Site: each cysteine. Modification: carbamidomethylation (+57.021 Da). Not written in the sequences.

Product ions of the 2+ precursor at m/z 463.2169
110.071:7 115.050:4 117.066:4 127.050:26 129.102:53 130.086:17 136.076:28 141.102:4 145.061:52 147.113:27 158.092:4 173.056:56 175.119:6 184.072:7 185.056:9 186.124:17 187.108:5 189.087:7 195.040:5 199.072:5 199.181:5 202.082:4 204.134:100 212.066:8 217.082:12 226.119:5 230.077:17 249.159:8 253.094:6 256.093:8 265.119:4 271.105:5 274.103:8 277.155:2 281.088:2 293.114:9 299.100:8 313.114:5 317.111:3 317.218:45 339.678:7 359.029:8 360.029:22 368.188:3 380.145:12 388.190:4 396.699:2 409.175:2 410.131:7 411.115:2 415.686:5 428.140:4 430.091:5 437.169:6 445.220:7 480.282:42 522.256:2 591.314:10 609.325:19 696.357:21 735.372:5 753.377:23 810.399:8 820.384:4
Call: DGGSEYLGK (0.99)
Modifications: none; Chemical formula: C39H60N10O16; Monoisotopic mass: 924.4189 Da; Precursor mass error: +0.4 ppm; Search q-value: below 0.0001; From protein: phosphopyruvate hydratase (A0A3Q7IP06); Protein positions: 72-80; Order taken from the database: none
Marked peaks: y1 at 147.11; y2 at 204.13; y3 at 317.22; y4 at 480.28; y5 at 609.33; y6 at 696.36; y7 at 753.38; y8 at 810.40; b2 at 173.06; b3 at 230.08; b4 at 317.11; y1-H2O at 129.10; y1-NH3 at 130.09; y2-H2O at 186.12; y2-NH3 at 187.11; y5-H2O at 591.31; y6-H2O^2 at 339.68; y7-H2O at 735.37; y7-H2O^2 at 368.19; y8-H2O^2 at 396.70; b3-H2O at 212.07; b4-H2O at 299.10; b5-H2O at 428.14; a2 at 145.06; a3 at 202.08; internal GG at 115.05; internal SE-CO at 189.09; internal SE-H2O at 199.07; internal SE at 217.08; internal YL-CO at 249.16; internal GSE-H2O at 256.09; internal EY-CO at 265.12; internal GSE at 274.10; internal YL at 277.16; internal EY at 293.11; internal SEY at 380.15; internal GSEY at 437.17; Imm-Y at 136.08

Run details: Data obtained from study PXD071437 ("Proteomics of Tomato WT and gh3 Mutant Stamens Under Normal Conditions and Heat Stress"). Sample species: Solanum lycopersicum. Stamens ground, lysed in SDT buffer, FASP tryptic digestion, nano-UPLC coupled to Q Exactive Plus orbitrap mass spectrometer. Conditions of this sample: strain: Micro-Tom; material: stamens from 10 mm floral buds. Peptides were generated by digestion with trypsin.